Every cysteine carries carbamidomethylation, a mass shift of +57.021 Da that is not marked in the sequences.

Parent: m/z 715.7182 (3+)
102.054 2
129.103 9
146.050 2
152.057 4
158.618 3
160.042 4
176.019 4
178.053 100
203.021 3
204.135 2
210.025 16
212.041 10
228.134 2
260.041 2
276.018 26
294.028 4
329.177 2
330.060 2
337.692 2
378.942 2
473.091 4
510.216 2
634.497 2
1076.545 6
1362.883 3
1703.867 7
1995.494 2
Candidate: AEKINALETVTIASKAGDEGK (possible, 60%)
Precursor neutral mass: 2144.133 Da
Peak identities: 129.10 [y1-H2O+], 1703.87 [y17+], 1076.55 [y11+], 329.18 [b3+], 204.14 [y2+], 102.05 [imm(E)]

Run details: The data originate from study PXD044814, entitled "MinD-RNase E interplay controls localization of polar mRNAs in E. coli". The sample is from Escherichia coli. Experimental condition: strain: chi1488 (minicell-producing); material: minicells (cell poles); extract: anti-GFP pull-down of MS2-GFP-bound RNA, on-bead tryptic digest. Protease used: trypsin. The instrument was Q Exactive Plus. Peaks come from MaxQuant's processed lists, in which most multiply charged fragments are given as 1+.